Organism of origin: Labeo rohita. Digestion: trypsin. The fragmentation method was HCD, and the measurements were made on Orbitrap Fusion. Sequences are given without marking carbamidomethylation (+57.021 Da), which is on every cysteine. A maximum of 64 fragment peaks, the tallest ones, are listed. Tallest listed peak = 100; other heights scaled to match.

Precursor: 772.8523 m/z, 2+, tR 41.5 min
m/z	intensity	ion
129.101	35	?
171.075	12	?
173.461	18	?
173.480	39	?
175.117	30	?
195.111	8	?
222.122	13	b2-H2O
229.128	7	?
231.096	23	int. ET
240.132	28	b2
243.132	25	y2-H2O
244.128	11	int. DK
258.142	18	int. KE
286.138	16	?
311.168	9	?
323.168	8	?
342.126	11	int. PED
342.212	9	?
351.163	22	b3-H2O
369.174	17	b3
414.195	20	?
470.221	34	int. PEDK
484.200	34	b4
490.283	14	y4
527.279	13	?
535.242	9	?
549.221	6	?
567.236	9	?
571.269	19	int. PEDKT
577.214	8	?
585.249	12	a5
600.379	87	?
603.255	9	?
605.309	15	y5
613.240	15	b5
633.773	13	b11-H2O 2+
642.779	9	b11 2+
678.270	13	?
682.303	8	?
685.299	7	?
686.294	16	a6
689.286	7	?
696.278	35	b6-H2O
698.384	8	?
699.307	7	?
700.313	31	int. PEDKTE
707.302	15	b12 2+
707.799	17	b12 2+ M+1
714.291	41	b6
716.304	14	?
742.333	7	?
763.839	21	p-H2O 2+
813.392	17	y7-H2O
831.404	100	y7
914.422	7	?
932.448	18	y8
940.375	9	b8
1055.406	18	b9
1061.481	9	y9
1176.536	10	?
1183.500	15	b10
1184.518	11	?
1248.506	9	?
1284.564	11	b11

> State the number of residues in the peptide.
Peptide length = 13 residues.

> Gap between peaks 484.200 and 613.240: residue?
A difference of 129.040 is observed; it matches glutamate (E), residue mass 129.043.

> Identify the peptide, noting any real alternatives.
  [Gln->pyro-Glu]-QKEDETPEDKTEL 0.99